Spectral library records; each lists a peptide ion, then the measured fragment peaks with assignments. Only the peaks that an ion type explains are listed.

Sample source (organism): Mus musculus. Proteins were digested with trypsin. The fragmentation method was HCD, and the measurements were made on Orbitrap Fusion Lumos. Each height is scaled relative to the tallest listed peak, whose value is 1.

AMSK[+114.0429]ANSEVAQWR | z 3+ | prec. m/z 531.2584
- pk 175.089 0.432 [a(2)]
- pk 175.121 0.094 [y(1)]
- pk 189.087 0.040 [internal SE-CO]
- pk 202.082 0.042 [internal NS]
- pk 203.085 0.157 [b(2)]
- pk 217.082 0.043 [internal SE]
- pk 330.178 0.120 [internal SK[+114.0429]]
- pk 331.127 0.030 [internal NSE]
- pk 361.198 0.213 [y(2)]
- pk 401.214 0.113 [internal SK[+114.0429]A]
- pk 472.229 0.051 [y(3)-NH3]
- pk 489.258 0.343 [y(3)]
- pk 495.245 0.032 [y(8)++]
- pk 515.257 0.063 [internal SK[+114.0429]AN]
- pk 560.295 1.000 [y(4)]
- pk 603.291 0.052 [b(5)]
- pk 651.829 0.058 [y(10)++]
- pk 659.362 0.895 [y(5)]
- pk 686.333 0.066 [y(11)-H2O++]
- pk 686.834 0.074 [y(11)-NH3++]
- pk 695.343 0.205 [y(11)++]
- pk 786.358 0.046 [b(7)-H2O]
- pk 788.402 0.209 [y(6)]
- pk 804.365 0.035 [b(7)]
- pk 875.433 0.187 [y(7)]
- pk 915.408 0.057 [b(8)-H2O]
- pk 916.394 0.065 [b(8)-NH3]
- pk 933.409 0.117 [b(8)]
- pk 972.452 0.051 [y(8)-NH3]
- pk 989.481 0.199 [y(8)]
- pk 1043.490 0.053 [y(9)-NH3]
- pk 1060.517 0.357 [y(9)]
Confidence: 99%

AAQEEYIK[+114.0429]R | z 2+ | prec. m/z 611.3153
- pk 115.086 0.206 [a(2)]
- pk 136.075 0.115 [imm. Y]
- pk 143.081 0.192 [b(2)]
- pk 175.118 0.285 [y(1)]
- pk 200.102 0.146 [internal AQ]
- pk 258.108 0.149 [internal QE]
- pk 271.139 0.232 [b(3)]
- pk 400.179 0.075 [b(4)]
- pk 417.256 0.408 [y(2)]
- pk 529.226 0.057 [b(5)]
- pk 530.341 0.402 [y(3)]
- pk 531.269 0.520 [y(7)-H2O++]
- pk 531.770 0.731 [y(7)-NH3++]
- pk 540.273 0.092 [y(7)++]
- pk 693.404 0.746 [y(4)]
- pk 822.445 0.741 [y(5)]
- pk 951.488 1.000 [y(6)]
- pk 1062.526 0.198 [y(7)-NH3]
- pk 1079.542 0.191 [y(7)]
- pk 1080.544 0.192 [y(7) isotope]
Confidence: 99%